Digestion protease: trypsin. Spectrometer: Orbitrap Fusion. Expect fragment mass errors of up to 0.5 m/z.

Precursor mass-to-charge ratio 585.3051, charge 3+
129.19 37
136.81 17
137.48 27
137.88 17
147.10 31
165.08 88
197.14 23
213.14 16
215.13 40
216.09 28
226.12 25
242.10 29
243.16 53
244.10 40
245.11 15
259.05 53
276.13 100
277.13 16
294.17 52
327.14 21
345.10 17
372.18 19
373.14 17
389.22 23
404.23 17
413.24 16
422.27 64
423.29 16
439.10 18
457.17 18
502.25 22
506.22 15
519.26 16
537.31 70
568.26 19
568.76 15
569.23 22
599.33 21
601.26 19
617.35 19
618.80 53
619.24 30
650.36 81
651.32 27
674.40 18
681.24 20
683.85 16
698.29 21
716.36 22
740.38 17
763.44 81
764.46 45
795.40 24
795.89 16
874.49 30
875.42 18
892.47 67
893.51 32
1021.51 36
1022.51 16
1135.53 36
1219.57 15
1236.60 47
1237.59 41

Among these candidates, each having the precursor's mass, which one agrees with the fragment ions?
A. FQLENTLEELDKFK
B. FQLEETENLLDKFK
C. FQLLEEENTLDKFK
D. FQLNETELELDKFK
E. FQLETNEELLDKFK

Selected: E, FQLETNEELLDKFK. b and y ions matched in the spectrum: 11 for A, 12 for B, 9 for C, 10 for D and 16 for E.

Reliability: confident
Fragment matches: 276.13 b2 | 650.36 y5 | 763.44 y6 | 537.31 y4 | 892.47 y7 | 422.27 y3 | 618.80 y10++ | 259.05 b2-NH3 | 294.17 y2 | 1236.60 y10 | 764.46 y6 13C | 1237.59 y10 13C | 1021.51 y8 | 1135.53 y9 | 893.51 y7 13C | 147.10 y1 | 619.24 b5 | 651.32 y5 13C | 389.22 b3 | 502.25 y8-H2O++ | 716.36 b6-NH3 | 372.18 b3-NH3 | 601.26 b5-H2O | 568.26 y9++ | 674.40 y11-H2O++ | 740.38 y12++ | 404.23 y3-H2O | 1022.51 y8 13C | 519.26 y4-H2O | 423.29 y3 13C | 1219.57 y10-NH3